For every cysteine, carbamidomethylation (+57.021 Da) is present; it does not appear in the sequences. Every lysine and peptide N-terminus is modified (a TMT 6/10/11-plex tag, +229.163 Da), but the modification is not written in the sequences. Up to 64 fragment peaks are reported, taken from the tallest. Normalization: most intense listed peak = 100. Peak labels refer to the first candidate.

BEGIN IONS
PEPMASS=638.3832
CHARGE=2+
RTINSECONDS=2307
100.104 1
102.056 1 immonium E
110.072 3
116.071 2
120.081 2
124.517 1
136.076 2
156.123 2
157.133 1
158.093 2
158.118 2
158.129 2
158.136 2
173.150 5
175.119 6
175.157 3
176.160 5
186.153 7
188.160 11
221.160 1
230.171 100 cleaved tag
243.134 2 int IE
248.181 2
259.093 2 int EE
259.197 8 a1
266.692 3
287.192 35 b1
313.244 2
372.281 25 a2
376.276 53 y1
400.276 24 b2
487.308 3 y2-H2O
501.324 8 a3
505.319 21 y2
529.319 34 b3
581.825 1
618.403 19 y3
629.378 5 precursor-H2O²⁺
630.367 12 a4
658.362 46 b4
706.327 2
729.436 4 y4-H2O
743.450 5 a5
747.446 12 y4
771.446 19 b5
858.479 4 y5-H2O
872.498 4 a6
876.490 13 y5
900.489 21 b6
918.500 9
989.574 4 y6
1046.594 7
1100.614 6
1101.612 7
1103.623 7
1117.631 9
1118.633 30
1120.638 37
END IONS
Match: GIEELEK 35% or GLEEIEK 30% or GLEELEK 30%
Observed mass: 1274.752 Da

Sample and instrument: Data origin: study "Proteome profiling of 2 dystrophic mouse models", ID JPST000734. The analysed material came from Mus musculus. Experimental condition: strain: C57BL/6 background; material: tibialis anterior muscle; health: mixed: healthy and Duchenne muscular dystrophy models; multiplexed genotypes: wild type, mdx, mdx52 (3 mice each); fraction: IEF fraction 36. The sample was digested using trypsin. Instrument used: Q Exactive. Fragmentation used: HCD.